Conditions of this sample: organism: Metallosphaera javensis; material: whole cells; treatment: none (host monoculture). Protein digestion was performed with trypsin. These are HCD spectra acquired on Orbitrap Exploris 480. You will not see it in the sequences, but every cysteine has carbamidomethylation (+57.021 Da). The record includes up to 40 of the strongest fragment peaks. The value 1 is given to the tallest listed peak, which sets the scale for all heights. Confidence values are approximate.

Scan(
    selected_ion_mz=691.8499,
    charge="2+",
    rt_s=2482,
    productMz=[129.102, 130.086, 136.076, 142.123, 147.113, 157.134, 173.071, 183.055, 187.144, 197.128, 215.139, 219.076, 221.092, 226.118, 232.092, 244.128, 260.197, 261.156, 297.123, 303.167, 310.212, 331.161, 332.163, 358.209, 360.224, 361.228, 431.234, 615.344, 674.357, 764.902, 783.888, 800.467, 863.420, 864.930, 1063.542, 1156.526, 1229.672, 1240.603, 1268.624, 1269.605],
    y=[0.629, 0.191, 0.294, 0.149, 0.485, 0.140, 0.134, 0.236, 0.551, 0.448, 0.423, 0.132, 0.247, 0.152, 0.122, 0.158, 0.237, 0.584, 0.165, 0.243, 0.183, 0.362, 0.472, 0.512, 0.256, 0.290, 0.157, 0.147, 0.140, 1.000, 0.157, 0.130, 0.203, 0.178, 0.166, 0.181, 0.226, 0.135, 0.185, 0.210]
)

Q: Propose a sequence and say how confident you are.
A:
1. YGVSIYEGGVPNK (0.99)

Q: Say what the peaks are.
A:
129.102	y1-H2O
130.086	y1-NH3
136.076	Y immonium
147.113	y1
221.092	b2
244.128	y2-NH3
261.156	y2
358.209	y3
863.420	y8
1063.542	y10

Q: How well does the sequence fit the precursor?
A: The calculated m/z comes out at 691.8512, for an error of -1.8 ppm.